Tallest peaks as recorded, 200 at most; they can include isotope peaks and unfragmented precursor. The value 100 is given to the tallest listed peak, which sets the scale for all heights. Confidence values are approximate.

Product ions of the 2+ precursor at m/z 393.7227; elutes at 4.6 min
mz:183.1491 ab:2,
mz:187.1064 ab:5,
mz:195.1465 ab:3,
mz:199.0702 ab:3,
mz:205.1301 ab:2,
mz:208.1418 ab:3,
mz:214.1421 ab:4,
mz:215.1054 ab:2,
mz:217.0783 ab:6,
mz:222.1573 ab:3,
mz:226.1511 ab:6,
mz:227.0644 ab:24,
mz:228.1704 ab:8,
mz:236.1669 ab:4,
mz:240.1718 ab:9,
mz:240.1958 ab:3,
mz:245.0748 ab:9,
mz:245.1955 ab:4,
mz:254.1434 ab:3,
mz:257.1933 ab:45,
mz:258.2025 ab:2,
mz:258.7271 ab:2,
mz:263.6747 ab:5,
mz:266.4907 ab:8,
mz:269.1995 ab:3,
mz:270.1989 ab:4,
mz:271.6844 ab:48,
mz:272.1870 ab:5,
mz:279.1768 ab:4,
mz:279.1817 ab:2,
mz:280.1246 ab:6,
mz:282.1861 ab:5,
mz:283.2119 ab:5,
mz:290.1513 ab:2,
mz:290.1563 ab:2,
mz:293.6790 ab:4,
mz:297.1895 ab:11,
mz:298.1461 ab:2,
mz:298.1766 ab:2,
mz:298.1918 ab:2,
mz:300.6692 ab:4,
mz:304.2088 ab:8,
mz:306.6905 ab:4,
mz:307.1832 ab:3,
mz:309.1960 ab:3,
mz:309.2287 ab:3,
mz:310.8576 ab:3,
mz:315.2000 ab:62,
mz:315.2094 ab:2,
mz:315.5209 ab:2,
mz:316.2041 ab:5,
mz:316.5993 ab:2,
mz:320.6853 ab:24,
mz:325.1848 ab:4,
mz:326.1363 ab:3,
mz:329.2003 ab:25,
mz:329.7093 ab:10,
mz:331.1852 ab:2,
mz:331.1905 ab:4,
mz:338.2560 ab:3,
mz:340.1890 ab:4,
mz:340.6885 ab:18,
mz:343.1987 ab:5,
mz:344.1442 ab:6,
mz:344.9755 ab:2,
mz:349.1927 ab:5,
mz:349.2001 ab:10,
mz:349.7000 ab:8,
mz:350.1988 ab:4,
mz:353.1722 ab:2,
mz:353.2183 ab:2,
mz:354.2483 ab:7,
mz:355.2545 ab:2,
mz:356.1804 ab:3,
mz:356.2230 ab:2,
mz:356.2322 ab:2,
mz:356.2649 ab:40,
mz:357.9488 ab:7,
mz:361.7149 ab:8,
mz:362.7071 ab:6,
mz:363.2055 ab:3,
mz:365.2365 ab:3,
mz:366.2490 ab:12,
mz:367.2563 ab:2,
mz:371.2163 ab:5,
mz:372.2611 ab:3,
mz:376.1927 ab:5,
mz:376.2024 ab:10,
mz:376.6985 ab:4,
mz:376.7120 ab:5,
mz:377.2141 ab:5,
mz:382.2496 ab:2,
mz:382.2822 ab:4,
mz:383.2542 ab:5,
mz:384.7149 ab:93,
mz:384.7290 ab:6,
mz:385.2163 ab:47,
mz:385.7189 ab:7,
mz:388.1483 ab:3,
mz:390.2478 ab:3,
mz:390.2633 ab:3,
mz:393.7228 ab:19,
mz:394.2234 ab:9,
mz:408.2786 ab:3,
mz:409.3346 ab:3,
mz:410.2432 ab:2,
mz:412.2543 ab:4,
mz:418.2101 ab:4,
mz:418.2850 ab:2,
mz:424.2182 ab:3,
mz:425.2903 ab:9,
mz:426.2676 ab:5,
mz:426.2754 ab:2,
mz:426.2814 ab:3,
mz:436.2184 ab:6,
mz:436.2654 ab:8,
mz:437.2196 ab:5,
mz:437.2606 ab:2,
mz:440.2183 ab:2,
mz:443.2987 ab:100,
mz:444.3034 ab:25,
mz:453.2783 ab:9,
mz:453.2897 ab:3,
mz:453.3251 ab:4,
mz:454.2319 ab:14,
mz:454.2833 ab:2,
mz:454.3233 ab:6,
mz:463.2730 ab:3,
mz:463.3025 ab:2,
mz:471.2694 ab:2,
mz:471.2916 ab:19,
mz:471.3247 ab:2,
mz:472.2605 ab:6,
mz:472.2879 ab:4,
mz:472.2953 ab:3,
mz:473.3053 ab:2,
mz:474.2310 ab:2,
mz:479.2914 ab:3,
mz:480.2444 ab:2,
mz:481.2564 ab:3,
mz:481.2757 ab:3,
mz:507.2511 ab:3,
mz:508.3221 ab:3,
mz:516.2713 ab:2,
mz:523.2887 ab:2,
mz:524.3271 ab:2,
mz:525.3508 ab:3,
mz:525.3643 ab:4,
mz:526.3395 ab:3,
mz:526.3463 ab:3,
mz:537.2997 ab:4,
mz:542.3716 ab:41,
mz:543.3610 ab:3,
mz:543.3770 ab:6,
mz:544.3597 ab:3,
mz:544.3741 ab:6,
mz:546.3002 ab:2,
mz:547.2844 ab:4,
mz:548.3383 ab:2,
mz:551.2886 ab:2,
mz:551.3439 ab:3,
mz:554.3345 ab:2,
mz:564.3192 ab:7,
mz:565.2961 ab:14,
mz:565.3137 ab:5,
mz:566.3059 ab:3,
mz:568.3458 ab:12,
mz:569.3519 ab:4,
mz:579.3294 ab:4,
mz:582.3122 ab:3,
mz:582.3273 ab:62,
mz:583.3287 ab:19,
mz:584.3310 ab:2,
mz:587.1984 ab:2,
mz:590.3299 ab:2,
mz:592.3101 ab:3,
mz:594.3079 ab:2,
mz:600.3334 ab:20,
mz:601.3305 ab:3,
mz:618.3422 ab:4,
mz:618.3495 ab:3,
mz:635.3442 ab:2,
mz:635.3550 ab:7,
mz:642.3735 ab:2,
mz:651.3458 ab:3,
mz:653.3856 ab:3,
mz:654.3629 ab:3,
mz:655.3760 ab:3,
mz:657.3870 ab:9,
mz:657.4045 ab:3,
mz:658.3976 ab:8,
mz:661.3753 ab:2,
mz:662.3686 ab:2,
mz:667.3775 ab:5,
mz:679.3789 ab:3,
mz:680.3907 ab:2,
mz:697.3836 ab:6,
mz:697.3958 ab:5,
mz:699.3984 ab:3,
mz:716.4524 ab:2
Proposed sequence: EDVKKPA
Confidence in the match: 0.90
Modifications: none | Calculated mass: 785.4283 Da | Precursor error: +3.2 ppm | Backbone bonds with an ion: 6 of 6 | Stretches of unproven order: none
Assigned peaks: y2 = 187.1064; a2 = 217.0783; b2-H2O = 227.0644; int. VK = 228.1704; b2 = 245.0748; int. KK = 257.1933; y5^2+ = 271.6844; y5^2+ 13C = 272.1870; y3-H2O = 297.1895; y3-NH3 = 298.1766; y3-H2O 13C = 298.1918; b5^2+ = 300.6692; y3 = 315.2000; y3 13C = 316.2041; y6-NH3^2+ = 320.6853; b3-H2O = 326.1363; y6^2+ = 329.2003; b6-H2O^2+ = 340.1890; b6-NH3^2+ = 340.6885; b3 = 344.1442; b6^2+ = 349.2001; b6^2+ 13C = 349.7000; b6^2+ 13C2 = 350.1988; int. KKP = 354.2483; int. KKP 13C = 355.2545; int. VKK = 356.2649; parent-H2O^2+ = 384.7149; parent-H2O^2+ 13C = 385.2163; parent-H2O^2+ 13C2 = 385.7189; y4-NH3 = 426.2676; y4 = 443.2987; y4 13C = 444.3034; b4-H2O = 454.2319; int. DVKK = 471.2916; y5 = 542.3716; y5 13C = 543.3770; b5-H2O = 582.3273; b5-H2O 13C = 583.3287; b5-H2O 13C2 = 584.3310; b5 = 600.3334; y6 = 657.3870; b6-H2O = 679.3789; b6 = 697.3836

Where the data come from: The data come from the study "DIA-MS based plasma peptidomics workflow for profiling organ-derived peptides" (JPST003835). The sample was prepared from Mus musculus. The sample: material: pancreas; extract: endogenous peptide extract. Protease treatment was omitted before the peptides were measured. Run on timsTOF HT.